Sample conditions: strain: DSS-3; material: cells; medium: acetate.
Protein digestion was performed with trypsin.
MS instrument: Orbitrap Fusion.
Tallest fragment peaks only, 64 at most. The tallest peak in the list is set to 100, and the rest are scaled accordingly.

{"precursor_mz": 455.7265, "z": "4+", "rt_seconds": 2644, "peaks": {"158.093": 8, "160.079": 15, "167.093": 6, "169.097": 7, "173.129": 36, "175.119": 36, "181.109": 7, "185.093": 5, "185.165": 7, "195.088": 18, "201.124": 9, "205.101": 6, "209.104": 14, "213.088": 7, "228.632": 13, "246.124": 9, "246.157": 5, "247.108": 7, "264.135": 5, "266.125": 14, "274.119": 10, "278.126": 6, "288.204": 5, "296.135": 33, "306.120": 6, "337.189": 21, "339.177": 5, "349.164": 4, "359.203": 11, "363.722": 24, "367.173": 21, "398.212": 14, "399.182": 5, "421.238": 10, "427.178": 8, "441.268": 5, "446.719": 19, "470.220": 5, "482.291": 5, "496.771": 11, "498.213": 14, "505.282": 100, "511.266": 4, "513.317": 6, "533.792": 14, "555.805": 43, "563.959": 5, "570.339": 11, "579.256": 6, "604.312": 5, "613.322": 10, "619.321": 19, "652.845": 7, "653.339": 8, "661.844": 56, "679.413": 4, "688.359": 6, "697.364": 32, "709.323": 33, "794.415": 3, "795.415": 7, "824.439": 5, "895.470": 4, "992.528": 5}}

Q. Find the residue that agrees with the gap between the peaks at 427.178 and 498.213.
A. Observed difference: 71.035. Matching residue: alanine (A). Residue mass: 71.037.

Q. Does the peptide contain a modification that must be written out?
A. No, nothing to report.

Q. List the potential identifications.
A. MTGHAPDTPADRGPAVAR - high

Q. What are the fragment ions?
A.
* 505.282 = y10++
* 661.844 = y13++
* 555.805 = y11++
* 175.119 = y1
* 296.135 = internal-TGH
* 697.364 = y14++
* 363.722 = y7++
* 337.189 = y10+++
* 367.173 = internal-TGHA
* 195.088 = internal-GH
* 209.104 = internal-HA
* 266.125 = internal-GHA
* 498.213 = b5
* 570.339 = y6
* 496.771 = y10-NH3++
* 421.238 = y8++
* 613.322 = y12++
* 427.178 = b4
* 158.093 = y1-NH3
* 653.339 = y13-NH3++
* 169.097 = internal-AP
* 213.088 = internal-PD
* 181.109 = internal-HA-CO
* 652.845 = y13-H2O++
* 278.126 = internal-TGH-H2O
* 167.093 = internal-GH-CO
* 688.359 = y14-H2O++
* 513.317 = y5
* 205.101 = a2
* 992.528 = y10-NH3
* 470.220 = a5
* 246.157 = y2
* 824.439 = y8-NH3
* 399.182 = a4
* 185.093 = internal-PD-CO
* 604.312 = y12-H2O++
* 895.470 = y9-NH3
* 794.415 = y16++

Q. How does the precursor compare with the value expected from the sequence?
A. The error is -1.4 ppm relative to the theoretical m/z of 455.7272.

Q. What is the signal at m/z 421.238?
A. m/z 421.238 is assigned as y8++, that is, the last 8 residues (DRGPAVAR), charge 2+.

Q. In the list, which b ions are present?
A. b4 and b5.